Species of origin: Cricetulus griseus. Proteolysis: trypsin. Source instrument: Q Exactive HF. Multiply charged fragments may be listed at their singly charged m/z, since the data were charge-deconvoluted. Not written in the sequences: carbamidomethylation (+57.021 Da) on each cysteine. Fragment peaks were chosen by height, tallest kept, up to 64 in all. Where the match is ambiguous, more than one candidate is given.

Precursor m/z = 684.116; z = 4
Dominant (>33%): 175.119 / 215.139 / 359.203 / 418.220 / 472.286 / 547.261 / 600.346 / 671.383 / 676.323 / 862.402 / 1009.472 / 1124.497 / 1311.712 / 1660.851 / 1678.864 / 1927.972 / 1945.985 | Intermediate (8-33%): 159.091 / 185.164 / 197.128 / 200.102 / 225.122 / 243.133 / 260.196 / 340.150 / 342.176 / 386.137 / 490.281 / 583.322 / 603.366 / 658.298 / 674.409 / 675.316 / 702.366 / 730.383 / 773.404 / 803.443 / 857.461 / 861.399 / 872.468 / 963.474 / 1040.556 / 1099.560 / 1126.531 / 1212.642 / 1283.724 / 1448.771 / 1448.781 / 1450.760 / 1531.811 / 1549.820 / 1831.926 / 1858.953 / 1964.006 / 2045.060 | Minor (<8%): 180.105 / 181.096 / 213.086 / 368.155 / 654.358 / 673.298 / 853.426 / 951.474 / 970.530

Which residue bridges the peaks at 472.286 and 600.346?
The gap comes to 128.060. The residue that fits is glutamine (Q), residue mass 128.059.

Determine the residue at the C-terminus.
R, that is, arginine.

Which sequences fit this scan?
LDLERETIELVHTEPTSVAQLPSR
Confidence: high

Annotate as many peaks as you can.
m/z 175.119: y1
m/z 180.105: y3++
m/z 197.128: int TI-H2O
m/z 200.102: int AQ
m/z 215.139: int TI
m/z 225.122: int LE-H2O
m/z 243.133: int LE
m/z 342.176: y3-NH3
m/z 359.203: y3
m/z 368.155: int HTE
m/z 472.286: y4
m/z 583.322: y5-NH3
m/z 600.346: y5
m/z 654.358: y6-NH3
m/z 671.383: y6
m/z 1099.560: b9
m/z 1212.642: b10
m/z 1283.724: a11
m/z 1311.712: b11
m/z 1448.771: b12
m/z 1531.811: b13-H2O
m/z 1549.820: b13
m/z 1660.851: b14-H2O
m/z 1678.864: b14
m/z 1858.953: b16-H2O
m/z 1945.985: b17-H2O
m/z 1964.006: b17
m/z 2045.060: b18-H2O